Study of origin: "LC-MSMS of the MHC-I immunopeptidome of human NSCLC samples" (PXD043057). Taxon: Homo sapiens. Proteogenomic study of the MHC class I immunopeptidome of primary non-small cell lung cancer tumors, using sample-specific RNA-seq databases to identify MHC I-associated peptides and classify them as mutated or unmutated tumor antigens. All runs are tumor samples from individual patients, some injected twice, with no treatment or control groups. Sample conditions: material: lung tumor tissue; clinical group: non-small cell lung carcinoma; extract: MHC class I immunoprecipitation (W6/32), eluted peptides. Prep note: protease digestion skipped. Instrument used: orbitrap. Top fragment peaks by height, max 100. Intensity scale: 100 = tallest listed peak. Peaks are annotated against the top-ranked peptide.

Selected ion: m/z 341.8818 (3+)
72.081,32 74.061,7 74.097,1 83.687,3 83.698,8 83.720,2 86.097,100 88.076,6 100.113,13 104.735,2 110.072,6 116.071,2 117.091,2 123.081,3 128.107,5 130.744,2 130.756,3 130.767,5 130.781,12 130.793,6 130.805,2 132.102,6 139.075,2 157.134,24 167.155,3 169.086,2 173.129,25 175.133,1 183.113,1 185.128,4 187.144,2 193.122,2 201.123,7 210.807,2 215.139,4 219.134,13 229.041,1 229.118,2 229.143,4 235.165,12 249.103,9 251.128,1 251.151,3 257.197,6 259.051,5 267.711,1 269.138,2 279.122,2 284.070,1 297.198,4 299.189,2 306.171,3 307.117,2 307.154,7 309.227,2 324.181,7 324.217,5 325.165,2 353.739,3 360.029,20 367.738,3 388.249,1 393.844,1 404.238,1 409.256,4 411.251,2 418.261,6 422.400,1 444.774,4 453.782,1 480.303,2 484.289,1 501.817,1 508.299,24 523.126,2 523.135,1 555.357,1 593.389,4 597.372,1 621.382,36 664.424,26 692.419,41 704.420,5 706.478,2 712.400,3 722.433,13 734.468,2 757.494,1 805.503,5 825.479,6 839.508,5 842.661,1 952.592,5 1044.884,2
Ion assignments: 86.097 [L/I immonium], 621.382 [b5], 508.299 [b4], 219.134 [y2], 74.061 [a1], 201.123 [y2-H2O], 110.072 [H immonium], 132.102 [y1], 805.503 [b7], 593.389 [a5], 367.738 [b6++], 734.468 [b6], 480.303 [a4]
Call: TRLHLLASL
Estimated confidence: moderate, 70%
Other contenders: ALTRLHITV - very weak, 20%
More than one sequence is compatible with the scan.